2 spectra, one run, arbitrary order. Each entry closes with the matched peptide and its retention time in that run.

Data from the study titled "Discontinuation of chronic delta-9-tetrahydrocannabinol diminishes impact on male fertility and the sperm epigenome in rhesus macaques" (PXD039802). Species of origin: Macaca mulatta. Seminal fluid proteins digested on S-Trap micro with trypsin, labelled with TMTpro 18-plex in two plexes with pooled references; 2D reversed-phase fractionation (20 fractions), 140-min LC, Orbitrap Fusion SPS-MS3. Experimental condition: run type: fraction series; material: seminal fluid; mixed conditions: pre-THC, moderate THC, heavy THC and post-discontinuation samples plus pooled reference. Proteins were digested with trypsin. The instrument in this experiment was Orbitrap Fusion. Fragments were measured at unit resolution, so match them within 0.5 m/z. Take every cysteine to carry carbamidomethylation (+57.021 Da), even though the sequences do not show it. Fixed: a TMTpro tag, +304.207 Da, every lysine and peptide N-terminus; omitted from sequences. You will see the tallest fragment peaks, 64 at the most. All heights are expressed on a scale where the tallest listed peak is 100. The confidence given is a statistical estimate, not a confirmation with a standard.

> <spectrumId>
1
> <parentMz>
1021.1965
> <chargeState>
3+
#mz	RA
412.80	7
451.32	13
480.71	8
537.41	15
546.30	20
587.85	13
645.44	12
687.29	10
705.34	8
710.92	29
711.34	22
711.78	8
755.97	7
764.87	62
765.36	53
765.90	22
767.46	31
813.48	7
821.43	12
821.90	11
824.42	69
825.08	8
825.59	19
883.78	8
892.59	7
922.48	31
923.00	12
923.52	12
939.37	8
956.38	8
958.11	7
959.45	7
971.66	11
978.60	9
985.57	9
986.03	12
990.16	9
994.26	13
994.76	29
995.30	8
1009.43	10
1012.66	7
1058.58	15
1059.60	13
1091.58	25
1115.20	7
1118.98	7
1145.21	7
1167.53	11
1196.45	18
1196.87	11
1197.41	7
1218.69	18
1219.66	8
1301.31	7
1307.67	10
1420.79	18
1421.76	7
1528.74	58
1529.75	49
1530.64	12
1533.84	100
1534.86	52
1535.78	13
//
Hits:
1. ELSQDTITDLLPNVCSFPM[+15.9949]EK, probability 98%
Annotation: 451.32 [y1] | 824.42 [y4] | 412.80 [y4 2+] | 971.66 [y5] | 1058.58 [y6] | 1218.69 [y7] | 1528.74 [y10] | 764.87 [y10 2+] | 821.43 [y11 2+] | 986.03 [y14 2+] | 978.60 [b6] | 1091.58 [b7] | 546.30 [b7 2+] | 1307.67 [b9] | 1420.79 [b10] | 710.92 [b10 2+] | 1533.84 [b11] | 767.46 [b11 2+] | 922.48 [b14 2+] | 755.97 [y10-H2O 2+] | 1219.66 [y7 isotope] | 1421.76 [b10 isotope] | 1529.75 [y10 isotope] | 1534.86 [b11 isotope]
RT (min): 112.9

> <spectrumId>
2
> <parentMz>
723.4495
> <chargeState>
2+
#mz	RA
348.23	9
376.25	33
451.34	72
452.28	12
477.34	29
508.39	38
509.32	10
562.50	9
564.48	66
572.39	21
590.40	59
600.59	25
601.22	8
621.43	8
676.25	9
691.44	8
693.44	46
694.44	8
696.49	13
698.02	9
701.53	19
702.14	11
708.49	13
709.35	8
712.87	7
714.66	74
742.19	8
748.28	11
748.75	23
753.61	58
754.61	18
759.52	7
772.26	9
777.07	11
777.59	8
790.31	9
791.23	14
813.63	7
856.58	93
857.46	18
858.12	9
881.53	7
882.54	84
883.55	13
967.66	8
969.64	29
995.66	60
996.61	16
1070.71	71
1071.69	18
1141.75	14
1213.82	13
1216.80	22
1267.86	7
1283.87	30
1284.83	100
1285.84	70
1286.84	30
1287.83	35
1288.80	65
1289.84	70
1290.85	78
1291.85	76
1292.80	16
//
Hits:
1. ATIYELK, probability 99%
Annotation: 451.34 [y1] | 564.48 [y2] | 693.44 [y3] | 856.58 [y4] | 969.64 [y5] | 1070.71 [y6] | 376.25 [b1] | 477.34 [b2] | 590.40 [b3] | 753.61 [b4] | 882.54 [b5] | 995.66 [b6] | 572.39 [b3-H2O] | 348.23 [a1] | 562.50 [a3] | 967.66 [a6] | 714.66 [precursor-H2O 2+] | 452.28 [y1 isotope] | 694.44 [y3 isotope] | 754.61 [b4 isotope] | 857.46 [y4 isotope] | 883.55 [b5 isotope] | 996.61 [b6 isotope] | 1071.69 [y6 isotope]
RT (min): 72.9